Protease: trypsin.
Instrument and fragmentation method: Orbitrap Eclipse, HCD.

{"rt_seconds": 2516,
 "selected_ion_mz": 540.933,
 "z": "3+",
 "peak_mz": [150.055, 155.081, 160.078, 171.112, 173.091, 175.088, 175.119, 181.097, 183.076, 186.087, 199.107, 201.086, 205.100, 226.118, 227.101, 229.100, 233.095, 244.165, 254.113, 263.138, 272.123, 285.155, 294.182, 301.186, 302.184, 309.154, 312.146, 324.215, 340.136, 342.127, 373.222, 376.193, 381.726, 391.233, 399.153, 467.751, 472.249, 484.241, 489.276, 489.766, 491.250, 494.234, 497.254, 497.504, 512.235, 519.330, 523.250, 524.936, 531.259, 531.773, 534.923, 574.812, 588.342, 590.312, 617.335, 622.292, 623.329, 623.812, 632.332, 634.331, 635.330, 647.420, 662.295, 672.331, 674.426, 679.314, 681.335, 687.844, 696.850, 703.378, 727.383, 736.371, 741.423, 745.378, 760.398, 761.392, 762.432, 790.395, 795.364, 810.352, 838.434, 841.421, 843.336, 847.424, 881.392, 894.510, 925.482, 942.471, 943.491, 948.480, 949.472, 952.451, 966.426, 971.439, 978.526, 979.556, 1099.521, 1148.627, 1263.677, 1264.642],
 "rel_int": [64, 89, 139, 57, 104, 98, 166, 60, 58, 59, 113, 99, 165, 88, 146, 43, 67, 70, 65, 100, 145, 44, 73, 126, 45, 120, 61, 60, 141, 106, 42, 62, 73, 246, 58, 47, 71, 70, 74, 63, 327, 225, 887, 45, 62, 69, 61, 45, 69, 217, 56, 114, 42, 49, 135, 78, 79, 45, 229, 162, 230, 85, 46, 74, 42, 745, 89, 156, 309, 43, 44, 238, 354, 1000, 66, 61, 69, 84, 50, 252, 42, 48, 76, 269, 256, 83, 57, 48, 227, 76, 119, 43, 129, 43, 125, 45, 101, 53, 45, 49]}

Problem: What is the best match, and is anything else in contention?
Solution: MPEDGLSEDKKPFK
Match confidence: 99%
Also possible: nothing close

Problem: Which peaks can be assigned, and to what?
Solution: 745.378 = y13^2+, 497.254 = y13^3+, 696.850 = y12^2+, 391.233 = y3, 736.371 = y13-18^2+, 632.332 = y11^2+, 687.844 = y12-18^2+, 340.136 = b3-18, 978.526 = y8, 574.812 = y10^2+, 342.127 = PED internal, 647.420 = y5, 623.329 = y11-18^2+, 294.182 = y2, 381.726 = y6^2+, 519.330 = y4, 489.766 = y8^2+, 512.235 = PEDGL internal, 324.215 = y5^2+, 399.153 = PEDG internal, 534.923 = prec-18^3+, 1148.627 = y10, 623.812 = y11-17^2+, 229.100 = b2, 373.222 = y6-17^2+
Likely also present: EAAMGQGFDR/2 at m/z 541.23, with 175.119 = y1, 201.086 = b2, 272.123 = b3, 494.234 = y4, 622.292 = y5, 679.314 = y6, 810.352 = y7, 881.392 = y8